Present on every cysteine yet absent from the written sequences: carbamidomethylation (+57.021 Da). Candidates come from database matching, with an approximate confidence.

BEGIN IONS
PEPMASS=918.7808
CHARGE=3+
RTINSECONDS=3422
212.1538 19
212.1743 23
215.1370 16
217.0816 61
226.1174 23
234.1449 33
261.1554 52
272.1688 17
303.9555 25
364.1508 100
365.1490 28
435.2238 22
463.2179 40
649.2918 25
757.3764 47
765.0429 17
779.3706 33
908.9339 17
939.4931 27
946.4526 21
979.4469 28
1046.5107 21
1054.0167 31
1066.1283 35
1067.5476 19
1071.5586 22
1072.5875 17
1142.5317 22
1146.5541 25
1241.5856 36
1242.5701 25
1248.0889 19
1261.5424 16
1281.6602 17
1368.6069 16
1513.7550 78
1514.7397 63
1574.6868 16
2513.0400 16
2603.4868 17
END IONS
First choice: SEFVWSKDYVPTEDSPRLEVENK
Est. probability: 0.90
Other candidates: none
Modifications: none
Formula: C123H184N30O42
Precursor error: +0.8 ppm
Backbone bonds with an ion: 9 of 22
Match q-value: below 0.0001
Protein: Myomesin-1 (Myom1, Q62234)
Position in protein: 1149-1171
Fragment assignments:
* 261.1554 = y2
* 1071.5586 = y9
* 1513.7550 = y13
* 757.3764 = y13^2
* 1146.5541 = y19^2
* 217.0816 = b2
* 364.1508 = b3
* 463.2179 = b4
* 649.2918 = b5
* 979.4469 = b8
* 1142.5317 = b9
* 1241.5856 = b10
* 435.2238 = a4

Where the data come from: The analysed material came from Mus musculus. Proteolytic enzyme: trypsin. The measurements used Q Exactive HF as the mass spectrometer and HCD for fragmentation.